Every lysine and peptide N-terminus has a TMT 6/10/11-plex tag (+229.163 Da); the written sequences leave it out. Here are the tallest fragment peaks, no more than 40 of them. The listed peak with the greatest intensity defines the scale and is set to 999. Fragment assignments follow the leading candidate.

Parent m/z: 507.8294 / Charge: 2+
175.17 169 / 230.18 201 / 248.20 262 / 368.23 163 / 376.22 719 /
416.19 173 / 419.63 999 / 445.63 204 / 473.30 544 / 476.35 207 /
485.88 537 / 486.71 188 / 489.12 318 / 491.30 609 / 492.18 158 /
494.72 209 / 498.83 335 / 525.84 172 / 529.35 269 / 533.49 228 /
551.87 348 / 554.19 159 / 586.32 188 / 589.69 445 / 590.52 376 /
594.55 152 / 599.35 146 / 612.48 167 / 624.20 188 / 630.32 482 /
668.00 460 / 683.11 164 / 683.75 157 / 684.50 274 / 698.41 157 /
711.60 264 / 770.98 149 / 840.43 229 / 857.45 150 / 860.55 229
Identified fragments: y1 at 175.17; y3-NH3 at 368.23; b2 at 416.19; precursor-H2O^2+ at 498.83; b3 at 529.35; y5 at 599.35; b4 at 630.32; y6 at 698.41; b6 at 840.43
Rank 1: SVLTPLR (95%)
Calculated monoisotopic mass: 1013.6436 Da
Bonds covered: 5 of 6
Taxon: Homo sapiens
Measured neutral mass: 1013.644 Da

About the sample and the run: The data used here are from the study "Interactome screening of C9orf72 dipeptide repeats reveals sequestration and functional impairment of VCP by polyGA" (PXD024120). Sample species: Homo sapiens. The peptides result from digestion with trypsin. Tandem mass spectra were obtained on Orbitrap Fusion Lumos by means of CID fragmentation. MS2 resolution: low (0.5 m/z tolerance).